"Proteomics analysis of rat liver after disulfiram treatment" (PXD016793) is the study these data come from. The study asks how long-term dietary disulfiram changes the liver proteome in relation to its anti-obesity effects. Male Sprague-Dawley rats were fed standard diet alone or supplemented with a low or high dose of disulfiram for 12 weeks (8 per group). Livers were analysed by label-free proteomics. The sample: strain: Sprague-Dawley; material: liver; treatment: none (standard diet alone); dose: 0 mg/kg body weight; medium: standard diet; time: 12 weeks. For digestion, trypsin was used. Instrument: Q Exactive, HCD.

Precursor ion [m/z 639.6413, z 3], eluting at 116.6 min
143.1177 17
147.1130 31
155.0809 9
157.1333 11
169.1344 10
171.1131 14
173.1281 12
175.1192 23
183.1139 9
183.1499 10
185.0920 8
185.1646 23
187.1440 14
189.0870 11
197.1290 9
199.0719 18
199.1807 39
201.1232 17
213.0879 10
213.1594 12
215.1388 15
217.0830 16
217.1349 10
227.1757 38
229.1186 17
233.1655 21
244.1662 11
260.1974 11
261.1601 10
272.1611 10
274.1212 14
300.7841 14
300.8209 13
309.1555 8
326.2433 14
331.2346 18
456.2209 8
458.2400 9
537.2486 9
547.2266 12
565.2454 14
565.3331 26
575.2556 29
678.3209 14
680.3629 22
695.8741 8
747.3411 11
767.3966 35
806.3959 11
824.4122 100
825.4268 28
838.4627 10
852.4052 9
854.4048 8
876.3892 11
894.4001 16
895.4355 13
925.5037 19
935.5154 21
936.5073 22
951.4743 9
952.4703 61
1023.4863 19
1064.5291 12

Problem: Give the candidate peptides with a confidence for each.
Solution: LGSFC[+57.0215]LSEAGAGSDSFALK
Reliability: near certain, 99%
Runners-up: none found

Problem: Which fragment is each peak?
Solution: {"y1": 147.1130, "y2": 260.1974, "y3": 331.2346, "y5": 565.3331, "y6": 680.3629, "y7": 767.3966, "y8": 824.4122, "y9": 895.4355, "y10": 952.4703, "b2": 171.1131, "b5": 565.2454, "b6": 678.3209, "b8": 894.4001, "y8-H2O": 806.3959, "b5-H2O": 547.2266, "b7-H2O": 747.3411, "b8-H2O": 876.3892, "a2": 143.1177, "a5": 537.2486}

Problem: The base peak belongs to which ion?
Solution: The peak at m/z 824.4122 is assigned to y8, which represents the last 8 residues (GSDSFALK), charge 1+.

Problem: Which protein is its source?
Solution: Short/branched chain specific acyl-CoA dehydrogenase, mitochondrial (Acadsb, P70584), residues 171 to 189.